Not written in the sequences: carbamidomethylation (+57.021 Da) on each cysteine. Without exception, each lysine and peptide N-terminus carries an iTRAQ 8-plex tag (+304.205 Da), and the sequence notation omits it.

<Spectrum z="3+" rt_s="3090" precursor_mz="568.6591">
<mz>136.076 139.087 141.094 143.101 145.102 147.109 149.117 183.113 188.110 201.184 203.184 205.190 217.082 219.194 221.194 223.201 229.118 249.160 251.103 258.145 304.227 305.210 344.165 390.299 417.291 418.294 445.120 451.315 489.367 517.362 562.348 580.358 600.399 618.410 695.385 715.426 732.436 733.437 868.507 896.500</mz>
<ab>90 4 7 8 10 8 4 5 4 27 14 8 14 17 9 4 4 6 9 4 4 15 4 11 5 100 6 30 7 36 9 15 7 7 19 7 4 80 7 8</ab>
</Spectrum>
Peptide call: LVTDYLDEK
Confidence: 99%
Elemental formula: C63[13C]14H126N16[15N]2O24
Precursor error: -2.8 ppm
Explained intensity: 73%
Cleavages seen: 8 of 8
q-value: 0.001
Labelled peaks: 136.076 imm(Y), 217.082 int. TD, 229.118 int. LD, 305.210 whole tag, 390.299 a1, 418.294 b1, 451.315 y1, 489.367 a2, 517.362 b2, 562.348 y2-H2O, 580.358 y2, 600.399 b3-H2O, 618.410 b3, 695.385 y3, 715.426 b4-H2O, 733.437 b4, 868.507 a5, 896.500 b5

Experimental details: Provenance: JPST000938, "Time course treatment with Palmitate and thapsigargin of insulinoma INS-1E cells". The origin of the sample is Rattus rattus. Protease for the digest: trypsin. The mass spectrometer used was LTQ Orbitrap Velos, with HCD as the fragmentation method.